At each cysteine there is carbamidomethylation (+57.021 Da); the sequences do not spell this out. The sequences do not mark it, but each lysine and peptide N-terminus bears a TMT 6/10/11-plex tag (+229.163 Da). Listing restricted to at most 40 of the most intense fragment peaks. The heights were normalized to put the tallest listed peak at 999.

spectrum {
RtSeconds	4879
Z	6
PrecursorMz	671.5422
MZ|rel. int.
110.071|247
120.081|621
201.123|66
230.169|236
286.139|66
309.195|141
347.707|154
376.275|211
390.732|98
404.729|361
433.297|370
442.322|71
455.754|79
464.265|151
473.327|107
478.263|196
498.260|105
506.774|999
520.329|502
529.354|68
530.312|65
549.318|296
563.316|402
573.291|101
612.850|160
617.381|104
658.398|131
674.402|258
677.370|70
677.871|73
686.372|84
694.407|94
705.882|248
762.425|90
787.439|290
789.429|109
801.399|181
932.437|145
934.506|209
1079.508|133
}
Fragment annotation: [(376.275, "y1 +K"), (433.297, "y2 +G"), (520.329, "y3 +S"), (617.381, "y4 +P"), (309.195, "y4^2+"), (674.402, "y5 +G"), (789.429, "y6 +D"), (442.322, "b2 +VI"), (694.407, "b4 +HD"), (347.707, "b4^2+"), (404.729, "b5^2+ +N"), (478.263, "b6^2+ +F"), (506.774, "b7^2+ +G"), (563.316, "b8^2+ +I"), (612.850, "b9^2+ +V"), (677.370, "b10^2+ +E"), (705.882, "b11^2+ +G"), (762.425, "b12^2+ +L"), (498.260, "b7-NH3^2+"), (201.123, "int. TV"), (286.139, "int. VEG"), (110.071, "imm(H)"), (120.081, "imm(F)"), (230.169, "whole tag"), (677.871, "b10^2+ isotope")]
Suggested sequence: VIHDNFGIVEGLMTTVHAITATQKTVDGPSGK (confident, 99%)
Modified residues: only the fixed ones
Elemental formula: C170[13C]12H298N43[15N]3O53S
Calculated mass: 4023.2072 Da
Mass error: +0.6 ppm
Bonds covered: 16 of 31
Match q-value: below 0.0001
Measured neutral mass: 4023.210 Da
Order not fixed by the main ion series: V1-I2, H3-D4, M13-V26
Likely co-fragmented peptide: LSVEEFFMDLHNFR (3+, m/z 671.67): b3 529.354, y4 573.291, b4 658.398, y5 686.372, b5 787.439, y6 801.399, y7 932.437, b6 934.506, y8 1079.508

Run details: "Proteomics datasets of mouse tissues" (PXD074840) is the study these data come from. The sample originates from Mus musculus. Experimental condition: strain: C57BL/6N; sex: male and female mixed in TMT set. The digesting enzyme was trypsin. Instrument = Orbitrap Exploris 240; fragmentation = HCD.